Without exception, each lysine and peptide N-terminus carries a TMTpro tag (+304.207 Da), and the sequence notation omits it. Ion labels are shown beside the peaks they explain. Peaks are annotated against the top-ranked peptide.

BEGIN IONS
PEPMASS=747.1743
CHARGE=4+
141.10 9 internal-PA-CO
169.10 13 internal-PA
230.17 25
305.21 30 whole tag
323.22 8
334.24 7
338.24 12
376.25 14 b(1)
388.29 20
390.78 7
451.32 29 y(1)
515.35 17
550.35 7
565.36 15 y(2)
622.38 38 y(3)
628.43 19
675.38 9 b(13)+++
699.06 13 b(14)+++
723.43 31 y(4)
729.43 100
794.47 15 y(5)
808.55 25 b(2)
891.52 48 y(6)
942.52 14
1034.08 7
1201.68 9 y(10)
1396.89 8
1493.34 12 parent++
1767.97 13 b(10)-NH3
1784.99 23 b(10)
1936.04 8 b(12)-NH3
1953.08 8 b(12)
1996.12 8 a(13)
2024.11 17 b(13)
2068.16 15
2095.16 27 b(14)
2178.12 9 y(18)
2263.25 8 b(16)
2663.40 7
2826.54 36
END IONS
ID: AKPVW[Dioxidation]YAGRDPAAAPATGNK
Reliability: 0.80
Close rivals: none
Precursor neutral mass: 2984.668 Da

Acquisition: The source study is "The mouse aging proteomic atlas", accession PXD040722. Taxonomy: Mus musculus. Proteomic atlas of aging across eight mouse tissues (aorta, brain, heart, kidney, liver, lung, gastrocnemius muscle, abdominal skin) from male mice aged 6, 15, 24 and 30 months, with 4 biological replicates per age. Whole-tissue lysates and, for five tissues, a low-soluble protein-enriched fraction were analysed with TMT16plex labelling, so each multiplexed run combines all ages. Recorded for this sample: strain: C57BL/6J; genotype: wild type; mixed in run: ages 6, 15, 24 and 30 months. The protein sample was treated with trypsin for digestion. Instrument | Orbitrap Fusion Lumos.